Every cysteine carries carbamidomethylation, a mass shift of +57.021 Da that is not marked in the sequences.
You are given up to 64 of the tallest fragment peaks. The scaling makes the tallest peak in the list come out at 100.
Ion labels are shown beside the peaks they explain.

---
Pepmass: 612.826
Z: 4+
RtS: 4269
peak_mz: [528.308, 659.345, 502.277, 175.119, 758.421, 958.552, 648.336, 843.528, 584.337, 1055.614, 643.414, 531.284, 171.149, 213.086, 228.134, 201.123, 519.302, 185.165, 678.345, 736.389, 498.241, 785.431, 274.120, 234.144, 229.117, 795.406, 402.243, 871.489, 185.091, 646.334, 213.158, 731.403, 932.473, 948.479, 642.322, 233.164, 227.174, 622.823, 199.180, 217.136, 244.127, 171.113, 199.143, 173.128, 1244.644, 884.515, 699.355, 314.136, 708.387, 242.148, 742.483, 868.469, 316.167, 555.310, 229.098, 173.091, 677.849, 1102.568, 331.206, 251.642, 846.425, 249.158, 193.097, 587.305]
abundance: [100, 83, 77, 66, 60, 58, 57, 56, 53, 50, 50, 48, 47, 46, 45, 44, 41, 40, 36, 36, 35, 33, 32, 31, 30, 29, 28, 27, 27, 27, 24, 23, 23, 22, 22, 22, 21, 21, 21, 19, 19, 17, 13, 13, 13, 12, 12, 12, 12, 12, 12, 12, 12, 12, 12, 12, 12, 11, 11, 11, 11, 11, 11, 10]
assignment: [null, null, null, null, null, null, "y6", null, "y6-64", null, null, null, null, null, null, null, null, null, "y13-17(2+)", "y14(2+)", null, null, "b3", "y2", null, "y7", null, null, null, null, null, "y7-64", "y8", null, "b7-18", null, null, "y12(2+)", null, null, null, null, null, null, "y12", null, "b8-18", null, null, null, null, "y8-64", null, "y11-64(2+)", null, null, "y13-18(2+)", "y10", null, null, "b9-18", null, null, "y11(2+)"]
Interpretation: AAMLATTGFIVQAAGIHFPGM(ox)LSK
ID confidence: 90%
Formula: C111H178N28O30S2
Theoretical neutral mass: 2447.2705 Da
Bonds covered: 9 of 23
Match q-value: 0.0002
Source protein: Protein fucoxanthin chlorophyll a/c protein (Lhcf16, B7FV42)

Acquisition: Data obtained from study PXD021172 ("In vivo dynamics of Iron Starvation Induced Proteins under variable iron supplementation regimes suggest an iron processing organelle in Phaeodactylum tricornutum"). Material from Phaeodactylum tricornutum was analysed. Proteins were proteolysed with trypsin. Run on Q Exactive Plus.